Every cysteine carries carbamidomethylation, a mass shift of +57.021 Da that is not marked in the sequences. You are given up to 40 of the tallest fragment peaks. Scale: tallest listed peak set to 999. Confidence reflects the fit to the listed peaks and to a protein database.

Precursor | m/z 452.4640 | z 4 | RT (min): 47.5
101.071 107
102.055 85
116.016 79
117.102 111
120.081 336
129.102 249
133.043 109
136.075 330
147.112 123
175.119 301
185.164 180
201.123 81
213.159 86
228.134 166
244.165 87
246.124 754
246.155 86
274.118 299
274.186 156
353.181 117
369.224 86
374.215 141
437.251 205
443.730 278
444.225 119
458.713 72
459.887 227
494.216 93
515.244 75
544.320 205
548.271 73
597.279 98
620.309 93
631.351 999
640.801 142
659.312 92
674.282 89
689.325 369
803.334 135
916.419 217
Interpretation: NSDLPHRQDFCYVR - 0.99
Mods: only the fixed ones | Elemental formula: C77H115N25O24S | Theoretical neutral mass: 1805.8268 Da | Explained intensity: 32% | Backbone bonds with an ion: 7 of 13 | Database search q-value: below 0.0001 | Neutral mass: 1805.827 Da | Residues whose order the peaks leave open: N1-L4, H6-R7, Q8-F10
Identified fragments:
y(1)+ +R 175.12
y(2)+ +V 274.19
y(3)+ +Y 437.25
y(4)+ +C 597.28
y(7)++ +QDF 494.22
y(9)++ +HR 640.80
y(10)++ +P 689.33
y(10)+++ 459.89
imm. Q 101.07
imm. F 120.08
imm. C(cam) 133.04
imm. Y 136.08

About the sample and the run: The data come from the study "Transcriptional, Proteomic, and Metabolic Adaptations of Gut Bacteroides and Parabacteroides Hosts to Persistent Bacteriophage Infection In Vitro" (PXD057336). Digestion: trypsin. The instrument was Orbitrap Exploris 480, and the fragmentation method was HCD.